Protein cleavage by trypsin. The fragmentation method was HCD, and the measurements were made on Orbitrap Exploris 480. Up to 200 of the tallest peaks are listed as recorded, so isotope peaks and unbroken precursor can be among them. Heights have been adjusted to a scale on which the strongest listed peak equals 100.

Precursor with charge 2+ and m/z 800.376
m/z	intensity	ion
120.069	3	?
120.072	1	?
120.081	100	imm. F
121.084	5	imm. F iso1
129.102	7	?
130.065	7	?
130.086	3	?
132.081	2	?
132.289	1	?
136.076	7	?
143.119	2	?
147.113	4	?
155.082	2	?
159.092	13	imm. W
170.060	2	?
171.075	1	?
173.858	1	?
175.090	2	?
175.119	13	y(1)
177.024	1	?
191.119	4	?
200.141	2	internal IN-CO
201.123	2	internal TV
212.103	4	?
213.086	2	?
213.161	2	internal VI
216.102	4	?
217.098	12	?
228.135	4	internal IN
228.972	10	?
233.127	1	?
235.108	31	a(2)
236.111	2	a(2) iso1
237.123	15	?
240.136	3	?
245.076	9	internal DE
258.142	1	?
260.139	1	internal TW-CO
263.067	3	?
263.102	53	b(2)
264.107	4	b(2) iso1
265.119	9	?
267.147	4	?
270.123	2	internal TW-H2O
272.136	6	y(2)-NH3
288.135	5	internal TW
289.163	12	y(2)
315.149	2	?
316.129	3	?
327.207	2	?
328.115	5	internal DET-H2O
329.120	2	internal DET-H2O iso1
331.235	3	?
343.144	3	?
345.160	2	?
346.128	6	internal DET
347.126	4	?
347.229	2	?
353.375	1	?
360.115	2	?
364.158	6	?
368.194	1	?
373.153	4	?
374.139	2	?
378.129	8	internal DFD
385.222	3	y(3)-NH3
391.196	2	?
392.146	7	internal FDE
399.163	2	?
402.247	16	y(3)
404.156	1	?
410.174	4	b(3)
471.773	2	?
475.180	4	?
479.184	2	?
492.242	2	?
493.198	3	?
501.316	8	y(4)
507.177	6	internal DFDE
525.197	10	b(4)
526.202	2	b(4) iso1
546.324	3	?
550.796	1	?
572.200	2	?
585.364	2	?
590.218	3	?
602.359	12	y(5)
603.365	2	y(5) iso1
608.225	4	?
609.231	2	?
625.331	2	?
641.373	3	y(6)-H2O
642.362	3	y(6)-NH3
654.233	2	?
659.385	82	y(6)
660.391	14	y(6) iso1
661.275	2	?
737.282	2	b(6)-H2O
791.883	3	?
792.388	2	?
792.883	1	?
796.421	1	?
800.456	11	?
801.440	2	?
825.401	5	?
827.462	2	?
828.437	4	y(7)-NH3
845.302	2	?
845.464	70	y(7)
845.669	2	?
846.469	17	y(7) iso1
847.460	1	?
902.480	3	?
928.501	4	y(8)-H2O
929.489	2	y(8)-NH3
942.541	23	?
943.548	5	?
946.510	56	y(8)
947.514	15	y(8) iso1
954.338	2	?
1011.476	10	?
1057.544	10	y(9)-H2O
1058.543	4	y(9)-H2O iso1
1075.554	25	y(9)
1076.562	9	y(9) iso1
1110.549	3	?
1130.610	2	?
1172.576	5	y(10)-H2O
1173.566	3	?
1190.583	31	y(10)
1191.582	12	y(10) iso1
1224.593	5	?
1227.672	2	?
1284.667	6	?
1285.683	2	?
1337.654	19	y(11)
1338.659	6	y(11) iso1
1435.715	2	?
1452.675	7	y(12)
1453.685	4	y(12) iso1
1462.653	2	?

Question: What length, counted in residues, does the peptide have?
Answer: The peptide has 13 residues.

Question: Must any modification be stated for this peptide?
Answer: No reportable modification.

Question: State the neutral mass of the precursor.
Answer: It comes to 1598.737 Da, via (m/z − 1.00728) × 2.

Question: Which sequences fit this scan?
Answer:
1) FDFDETWGTVINR (0.99)
Likely also present: WEGPGMPWLSQALK (2+, m/z 800.40): y(1) 147.11, b(2) 316.13, y(3) 331.24, b(3) 373.15, y(5) 546.32, y(8) 942.54, y(10) 1130.61